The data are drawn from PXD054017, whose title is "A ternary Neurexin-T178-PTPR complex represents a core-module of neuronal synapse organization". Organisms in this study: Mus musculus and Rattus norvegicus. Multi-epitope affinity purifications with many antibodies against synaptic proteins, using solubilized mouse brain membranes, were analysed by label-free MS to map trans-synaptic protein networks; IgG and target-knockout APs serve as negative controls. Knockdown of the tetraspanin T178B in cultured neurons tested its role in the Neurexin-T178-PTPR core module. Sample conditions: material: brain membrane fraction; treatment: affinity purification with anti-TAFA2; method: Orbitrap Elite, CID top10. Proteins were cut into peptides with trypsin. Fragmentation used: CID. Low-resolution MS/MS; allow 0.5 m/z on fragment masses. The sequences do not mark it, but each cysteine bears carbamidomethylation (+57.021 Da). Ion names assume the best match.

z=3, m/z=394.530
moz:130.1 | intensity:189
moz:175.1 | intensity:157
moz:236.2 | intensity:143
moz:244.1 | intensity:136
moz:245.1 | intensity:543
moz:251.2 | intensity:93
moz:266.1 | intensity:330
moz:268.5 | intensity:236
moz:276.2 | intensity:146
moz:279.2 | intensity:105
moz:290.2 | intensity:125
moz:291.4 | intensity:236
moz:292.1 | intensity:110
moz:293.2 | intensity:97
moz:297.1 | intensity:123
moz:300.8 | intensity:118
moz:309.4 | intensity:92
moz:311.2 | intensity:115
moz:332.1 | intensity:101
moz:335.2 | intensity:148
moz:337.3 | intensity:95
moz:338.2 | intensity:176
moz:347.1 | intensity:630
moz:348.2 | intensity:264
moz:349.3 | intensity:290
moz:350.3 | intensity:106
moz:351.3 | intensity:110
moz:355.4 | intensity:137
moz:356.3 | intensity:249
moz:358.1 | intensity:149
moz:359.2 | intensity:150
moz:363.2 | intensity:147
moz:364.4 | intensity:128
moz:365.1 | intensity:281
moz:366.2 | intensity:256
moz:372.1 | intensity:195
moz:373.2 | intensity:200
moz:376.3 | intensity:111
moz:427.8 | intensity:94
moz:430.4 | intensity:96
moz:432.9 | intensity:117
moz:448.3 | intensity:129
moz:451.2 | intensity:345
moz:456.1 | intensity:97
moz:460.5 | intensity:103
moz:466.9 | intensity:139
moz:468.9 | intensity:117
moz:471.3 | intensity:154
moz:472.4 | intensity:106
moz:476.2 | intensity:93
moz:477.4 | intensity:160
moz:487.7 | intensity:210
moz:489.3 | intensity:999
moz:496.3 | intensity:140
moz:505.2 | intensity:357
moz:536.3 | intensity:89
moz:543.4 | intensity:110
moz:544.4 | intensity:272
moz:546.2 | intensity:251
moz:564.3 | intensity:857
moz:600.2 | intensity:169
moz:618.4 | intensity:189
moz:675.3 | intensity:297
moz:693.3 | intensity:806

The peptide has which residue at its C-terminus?
It is arginine (R).

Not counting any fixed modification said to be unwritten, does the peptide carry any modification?
No, there is none to report.

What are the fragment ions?
175.1 (y1 +R), 276.2 (y2 +T), 489.3 (y4 +VN), 245.1 (y4^2), 618.4 (y5 +E), 505.2 (y8^2 +YDI), 451.2 (b4), 564.3 (b5 +I), 693.3 (b6 +E), 347.1 (b6^2), 373.2 (y3-17), 471.3 (y4-18)

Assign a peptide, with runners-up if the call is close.
ATYDIEVNTR (0.99)

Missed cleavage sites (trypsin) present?
The peptide contains none.